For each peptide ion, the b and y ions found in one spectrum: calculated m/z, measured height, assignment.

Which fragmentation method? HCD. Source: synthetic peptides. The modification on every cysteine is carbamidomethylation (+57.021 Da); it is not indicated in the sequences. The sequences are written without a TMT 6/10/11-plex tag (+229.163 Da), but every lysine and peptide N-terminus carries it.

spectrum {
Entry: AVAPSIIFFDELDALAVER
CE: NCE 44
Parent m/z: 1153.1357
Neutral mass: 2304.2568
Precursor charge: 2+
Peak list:
175.119[28] (y_1);
301.207[100] (b_1);
304.162[4] (y_2);
400.276[60] (b_2);
403.230[3] (y_3);
471.313[30] (b_3);
474.267[6] (y_4);
568.366[3] (b_4);
587.351[3] (y_5);
655.398[16] (b_5);
658.388[40] (y_6);
768.482[14] (b_6);
773.415[3] (y_7);
881.566[8] (b_7);
886.499[4] (y_8);
1015.542[10] (y_9);
1028.634[2] (b_8);
1130.569[2] (y_10);
1277.637[2] (y_11);
1424.706[2] (y_12);
1537.790[1] (y_13);
1834.958[1] (y_16)
}

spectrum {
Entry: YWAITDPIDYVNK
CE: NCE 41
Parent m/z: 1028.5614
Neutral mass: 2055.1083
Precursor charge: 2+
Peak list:
376.276[28] (y_1);
393.234[100] (b_1);
490.319[32] (y_2);
579.313[58] (b_2);
589.387[11] (y_3);
650.350[53] (b_3);
752.450[14] (y_4);
763.434[13] (b_4);
864.482[3] (b_5);
867.477[5] (y_5);
979.509[13] (b_6);
1077.614[9] (y_7);
1304.672[1] (b_9)
}

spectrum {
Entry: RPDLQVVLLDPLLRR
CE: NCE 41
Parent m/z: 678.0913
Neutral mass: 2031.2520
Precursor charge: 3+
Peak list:
175.119[42] (y_1);
279.198[1] (y_4++);
299.679[23] (b_3++);
327.724[100] (y_5++);
331.220[2] (y_2);
356.221[4] (b_4++);
385.238[1] (y_6++);
386.271[7] (b_1);
420.250[33] (b_5++);
444.304[3] (y_3);
469.785[27] (b_6++);
519.319[24] (b_7++);
557.388[3] (y_4);
575.861[11] (b_8++);
598.351[11] (b_3);
632.403[1] (b_9++);
654.441[26] (y_5);
689.916[12] (b_10++);
711.435[3] (b_4);
717.961[2] (y_12++);
769.468[3] (y_6);
824.001[2] (y_14++);
839.494[10] (b_5);
882.552[2] (y_7);
938.562[7] (b_6);
995.636[1] (y_8);
1037.630[4] (b_7);
1150.715[1] (b_8);
1378.826[7] (b_10)
}

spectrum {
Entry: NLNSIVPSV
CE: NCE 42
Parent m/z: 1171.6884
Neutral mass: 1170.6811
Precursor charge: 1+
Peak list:
205.118[2] (y_2);
302.171[4] (y_3);
344.213[88] (b_1);
457.297[41] (b_2);
571.340[100] (b_3);
658.372[90] (b_4);
771.456[11] (b_5)
}

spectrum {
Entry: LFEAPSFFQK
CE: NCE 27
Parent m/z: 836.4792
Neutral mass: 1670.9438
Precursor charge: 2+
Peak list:
343.254[76] (b_1);
376.276[31] (y_1);
490.323[33] (b_2);
491.782[4] (y_6++);
504.334[19] (y_2);
527.300[2] (y_7++);
619.365[74] (b_3);
651.403[18] (y_3);
690.402[100] (b_4);
787.455[2] (b_5);
798.471[8] (y_4);
874.487[7] (b_6);
885.503[9] (y_5);
982.556[77] (y_6);
1021.556[7] (b_7);
1053.593[32] (y_7);
1168.624[5] (b_8);
1182.636[13] (y_8);
1296.683[4] (b_9);
1329.704[21] (y_9)
}

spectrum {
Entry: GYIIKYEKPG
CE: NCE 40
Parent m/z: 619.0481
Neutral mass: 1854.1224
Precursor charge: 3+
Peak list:
173.092[33] (y_2);
287.192[43] (b_1);
450.255[100] (b_2);
517.344[43] (b_5++);
530.350[52] (y_3);
563.339[100] (b_3);
590.361[19] (y_6++);
598.876[24] (b_6++);
646.903[19] (y_7++);
659.393[29] (y_4);
663.397[76] (b_7++);
676.423[48] (b_4);
703.445[14] (y_8++);
784.976[10] (y_9++);
822.456[43] (y_5);
1033.681[5] (b_5);
1179.714[10] (y_6);
1325.787[10] (b_7)
}

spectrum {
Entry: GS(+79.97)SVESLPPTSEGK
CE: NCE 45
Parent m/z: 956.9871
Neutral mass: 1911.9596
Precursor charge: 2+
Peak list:
287.192[74] (b_1);
376.276[100] (y_1);
433.297[84] (y_2);
454.190[11] (b_2);
472.766[6] (y_7++);
541.222[5] (b_3);
562.340[25] (y_3);
649.372[44] (y_4);
730.396[43] (y_12++);
750.419[21] (y_5);
847.472[58] (y_6);
944.525[71] (y_7)
}